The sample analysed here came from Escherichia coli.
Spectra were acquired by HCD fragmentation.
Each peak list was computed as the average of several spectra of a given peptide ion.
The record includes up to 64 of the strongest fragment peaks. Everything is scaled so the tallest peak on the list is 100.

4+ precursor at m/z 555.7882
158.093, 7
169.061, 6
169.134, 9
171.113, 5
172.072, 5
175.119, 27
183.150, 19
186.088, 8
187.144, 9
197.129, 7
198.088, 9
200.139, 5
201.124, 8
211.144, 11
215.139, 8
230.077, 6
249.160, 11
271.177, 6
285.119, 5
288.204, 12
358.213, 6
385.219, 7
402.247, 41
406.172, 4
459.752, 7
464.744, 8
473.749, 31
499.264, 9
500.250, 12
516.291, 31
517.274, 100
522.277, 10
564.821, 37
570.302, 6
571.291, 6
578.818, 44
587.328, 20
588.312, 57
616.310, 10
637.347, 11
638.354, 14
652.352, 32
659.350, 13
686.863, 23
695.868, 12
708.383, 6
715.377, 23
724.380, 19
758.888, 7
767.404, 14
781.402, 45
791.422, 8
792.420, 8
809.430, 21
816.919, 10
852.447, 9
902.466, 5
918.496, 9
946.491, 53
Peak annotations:
158.09: y1-NH3
172.07: internal GN
175.12: y1
183.15: internal PI-CO
186.09: internal NA
211.14: internal PI
230.08: internal N(deam)N
271.18: y2-NH3
288.20: y2
358.21: internal PIF
385.22: y3-NH3
402.25: y3
406.17: internal FSGN
464.74: b8-H2O^2
473.75: b8^2
499.26: y4-H2O
500.25: y4-NH3
517.27: y4
522.28: b9^2
570.30: b10-NH3^2
571.29: y5-NH3
578.82: b10^2
588.31: y5
616.31: internal PIFSGN
637.35: b5
652.35: b11^2
659.35: y6
686.86: b12-H2O^2
695.87: b12^2
708.38: b6
715.38: b13-H2O^2
724.38: b13^2
781.40: b14^2
791.42: b7-H2O
809.43: b7
816.92: b15^2
918.50: a8
946.49: b8
What it could be:
1. RVFAYATHPIFSGNAAN(deam)NLR | likely, 80%
2. RVFAYATHPIFSGNAANN(deam)LR | long shot, 20%
Protein: Ribose-phosphate pyrophosphokinase (prs, P0A717); Residues: 243-262; Species: Escherichia coli